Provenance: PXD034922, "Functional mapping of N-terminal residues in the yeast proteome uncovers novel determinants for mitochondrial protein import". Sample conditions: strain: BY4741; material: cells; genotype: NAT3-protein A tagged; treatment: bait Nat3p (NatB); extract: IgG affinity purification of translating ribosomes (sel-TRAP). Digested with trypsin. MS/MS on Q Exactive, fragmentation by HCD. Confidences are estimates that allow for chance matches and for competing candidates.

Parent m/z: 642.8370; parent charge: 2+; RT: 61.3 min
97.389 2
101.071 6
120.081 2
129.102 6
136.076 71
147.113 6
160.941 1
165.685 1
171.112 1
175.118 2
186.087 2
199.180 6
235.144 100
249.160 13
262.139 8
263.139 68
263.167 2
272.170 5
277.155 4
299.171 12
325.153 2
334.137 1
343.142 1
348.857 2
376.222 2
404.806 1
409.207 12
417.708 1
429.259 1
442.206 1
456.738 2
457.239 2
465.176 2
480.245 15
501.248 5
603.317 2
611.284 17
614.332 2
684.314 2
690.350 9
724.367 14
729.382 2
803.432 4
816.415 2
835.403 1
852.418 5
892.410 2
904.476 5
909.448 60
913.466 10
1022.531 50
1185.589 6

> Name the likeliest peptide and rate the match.
VYIGQLMAFDK
Match probability: 99%

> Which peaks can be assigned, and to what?
101.071 = imm. Q | 120.081 = imm. F | 129.102 = y1-H2O+ | 136.076 = imm. Y | 147.113 = y1+ | 171.112 = int(IG) | 186.087 = int(GQ) | 235.144 = a2+ | 249.160 = int(YI-CO) | 262.139 = y2+ | 263.139 = b2+ | 277.155 = int(YI) | 299.171 = int(IGQ) | 334.137 = int(AFD) | 376.222 = b3+ | 409.207 = y3+ | 417.708 = y7-H2O++ | 465.176 = int(MAFD) | 480.245 = y4+ | 611.284 = y5+ | 724.367 = y6+ | 835.403 = y7-NH3+ | 852.418 = y7+ | 909.448 = y8+ | 1022.531 = y9+ | 1185.589 = y10+

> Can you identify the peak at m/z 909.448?
The peak at m/z 909.448 belongs to y8+, i.e. the last 8 residues (GQLMAFDK), charge 1+.